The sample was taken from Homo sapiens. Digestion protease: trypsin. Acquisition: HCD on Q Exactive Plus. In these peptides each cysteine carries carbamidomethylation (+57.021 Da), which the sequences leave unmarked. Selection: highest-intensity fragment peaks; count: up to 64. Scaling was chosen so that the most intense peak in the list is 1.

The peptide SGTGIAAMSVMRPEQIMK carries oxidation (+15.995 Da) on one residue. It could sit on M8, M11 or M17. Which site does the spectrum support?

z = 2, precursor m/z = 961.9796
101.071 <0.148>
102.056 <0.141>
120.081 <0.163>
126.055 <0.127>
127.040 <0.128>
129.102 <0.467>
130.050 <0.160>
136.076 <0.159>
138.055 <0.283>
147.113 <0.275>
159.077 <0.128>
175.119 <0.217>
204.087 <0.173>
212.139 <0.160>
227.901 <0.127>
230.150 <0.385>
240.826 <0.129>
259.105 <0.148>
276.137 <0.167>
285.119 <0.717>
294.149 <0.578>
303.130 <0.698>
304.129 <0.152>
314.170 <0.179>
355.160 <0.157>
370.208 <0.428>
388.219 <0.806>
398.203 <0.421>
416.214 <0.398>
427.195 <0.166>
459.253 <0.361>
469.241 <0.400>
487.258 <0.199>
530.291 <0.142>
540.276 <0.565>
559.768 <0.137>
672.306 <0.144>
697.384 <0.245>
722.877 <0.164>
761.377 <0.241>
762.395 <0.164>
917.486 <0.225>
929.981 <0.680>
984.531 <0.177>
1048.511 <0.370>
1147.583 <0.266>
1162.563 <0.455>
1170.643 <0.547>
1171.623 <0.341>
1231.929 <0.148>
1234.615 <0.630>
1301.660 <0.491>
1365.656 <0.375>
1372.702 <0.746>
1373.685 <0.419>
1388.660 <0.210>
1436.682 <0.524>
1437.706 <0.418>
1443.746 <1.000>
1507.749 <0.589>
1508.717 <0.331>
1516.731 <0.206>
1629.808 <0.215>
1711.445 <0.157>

Modification site M17, peptide SGTGIAAMSVMRPEQIM(ox)K. The modification must be on M17, not on M11, to fit y2 at 294.149, y6 at 761.377 and b12 at 1162.563. Checked against y2 at 294.149, b12 at 1162.563 and y10 at 1234.615: M17 fits, no fit for M8.

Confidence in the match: 99%
Matched peaks:
1443.746,y13-64
388.219,a5
1372.702,y12-64
285.119,b4-18
303.130,b4
929.981,precursor-64^2
1234.615,y10
1507.749,y13
294.149,y2
540.276,b7-18
1436.682,y12
1301.660,y11-64
129.102,y1-18
1162.563,b12
398.203,b5-18
469.241,b6-18
416.214,b5
230.150,y2-64
1365.656,y11
1048.511,y8
459.253,a6
147.113,y1
1147.583,y9
697.384,y6-64
761.377,y6
917.486,y7
1629.808,b16
1388.660,b14
1516.731,b15
487.258,b6
984.531,y8-64
276.137,y2-18
355.160,int. PEQ
101.071,imm Q
102.056,imm E
159.077,int. GT